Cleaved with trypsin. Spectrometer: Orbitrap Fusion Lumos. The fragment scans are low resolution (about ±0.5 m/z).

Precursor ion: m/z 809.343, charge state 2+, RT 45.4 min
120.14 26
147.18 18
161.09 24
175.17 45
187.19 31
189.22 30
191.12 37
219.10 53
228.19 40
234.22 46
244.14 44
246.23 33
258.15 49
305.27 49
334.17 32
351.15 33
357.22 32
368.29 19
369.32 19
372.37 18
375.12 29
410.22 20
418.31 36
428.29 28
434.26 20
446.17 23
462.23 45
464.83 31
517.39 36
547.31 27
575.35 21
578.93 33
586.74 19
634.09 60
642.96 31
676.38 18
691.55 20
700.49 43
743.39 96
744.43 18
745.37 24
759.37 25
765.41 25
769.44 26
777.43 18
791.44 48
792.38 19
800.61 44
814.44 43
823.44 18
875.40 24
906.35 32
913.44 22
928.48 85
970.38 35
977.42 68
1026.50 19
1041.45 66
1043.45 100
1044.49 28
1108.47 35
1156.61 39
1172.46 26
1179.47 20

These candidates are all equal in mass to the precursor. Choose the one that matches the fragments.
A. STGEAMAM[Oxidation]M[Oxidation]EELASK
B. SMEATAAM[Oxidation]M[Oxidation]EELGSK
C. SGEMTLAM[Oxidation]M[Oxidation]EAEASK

Candidate A. In terms of matched b and y ions, the counts are 16 for A, 5 for B and 8 for C.

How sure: 0.95
Fragment annotation:
ion	m/z
y9	1041.45
y3	305.27
y2	234.22
prec-18^2	800.61
b3-18	228.19
y4	418.31
y8	970.38
b3	246.23
b4-18	357.22
b2	189.22
b4	375.12
b5-18	428.29
y5	547.31
y10	1172.46
a2	161.09
b5	446.17
y10^2	586.74
y6	676.38
y7	823.44
y1	147.18